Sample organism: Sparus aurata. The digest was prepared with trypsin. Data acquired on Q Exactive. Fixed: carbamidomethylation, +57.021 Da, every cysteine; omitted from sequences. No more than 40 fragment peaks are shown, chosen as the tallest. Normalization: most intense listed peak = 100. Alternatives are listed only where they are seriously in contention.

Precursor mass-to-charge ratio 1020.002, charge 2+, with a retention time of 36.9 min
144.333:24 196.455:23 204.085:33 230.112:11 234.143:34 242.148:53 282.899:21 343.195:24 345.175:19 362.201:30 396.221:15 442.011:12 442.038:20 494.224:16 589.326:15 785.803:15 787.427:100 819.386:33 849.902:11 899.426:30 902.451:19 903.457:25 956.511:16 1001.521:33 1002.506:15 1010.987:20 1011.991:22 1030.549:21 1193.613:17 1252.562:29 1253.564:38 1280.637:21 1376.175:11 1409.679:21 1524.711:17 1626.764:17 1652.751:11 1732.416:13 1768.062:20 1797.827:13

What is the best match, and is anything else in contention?
LQTATDESYKDPTNIQSK, very strong

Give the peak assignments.
230.112 -> int(QT) | 234.143 -> y2 | 242.148 -> b2 | 343.195 -> b3 | 345.175 -> y3-NH3 | 362.201 -> y3 | 396.221 -> b4-H2O | 494.224 -> int(SYKD) | 589.326 -> y5 | 787.427 -> y7 | 899.426 -> y16^2+ | 902.451 -> y8 | 1010.987 -> parent-H2O^2+ | 1030.549 -> y9 | 1193.613 -> y10 | 1252.562 -> b11 | 1253.564 -> b11 isotope | 1280.637 -> y11 | 1409.679 -> y12 | 1524.711 -> y13 | 1797.827 -> y16

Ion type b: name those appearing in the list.
b2, b3 and b11.

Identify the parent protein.
Spectrin alpha chain, non-erythrocytic 1 (SPTAN1, A0A671XXW5), residues 1580 to 1597.

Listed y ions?
y2, y3, y5, y7, y8, y9, y10, y11, y12, y13 and y16.

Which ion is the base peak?
At m/z 787.427: y7, corresponding to the last 7 residues (PTNIQSK), charge 1+.